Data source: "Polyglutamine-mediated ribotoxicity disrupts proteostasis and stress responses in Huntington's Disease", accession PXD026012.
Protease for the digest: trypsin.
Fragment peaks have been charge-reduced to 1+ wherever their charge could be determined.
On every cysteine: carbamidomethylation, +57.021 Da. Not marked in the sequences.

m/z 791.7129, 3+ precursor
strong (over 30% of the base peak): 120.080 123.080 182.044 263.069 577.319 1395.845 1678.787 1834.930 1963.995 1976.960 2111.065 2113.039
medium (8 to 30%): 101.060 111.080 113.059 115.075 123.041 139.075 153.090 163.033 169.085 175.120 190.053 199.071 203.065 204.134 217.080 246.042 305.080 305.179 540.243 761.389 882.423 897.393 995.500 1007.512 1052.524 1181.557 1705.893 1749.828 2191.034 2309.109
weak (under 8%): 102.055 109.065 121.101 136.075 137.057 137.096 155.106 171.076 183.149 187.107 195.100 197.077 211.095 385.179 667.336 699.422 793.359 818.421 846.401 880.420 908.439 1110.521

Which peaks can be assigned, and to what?
204.134: y2, 305.179: y3, 995.500: y9, 1110.521: y10, 1181.557: y11, 761.389: y14^2+, 1705.893: y16, 1834.930: y17, 1963.995: y18, 2111.065: y19, 263.069: b2, 540.243: b9^2+, 187.107: y2-17, 199.071: b2-64, 102.055: Imm-E, 120.080: Imm-F

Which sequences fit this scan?
DM[Oxidation]FEEALRALADDDFLTVTGK (99%)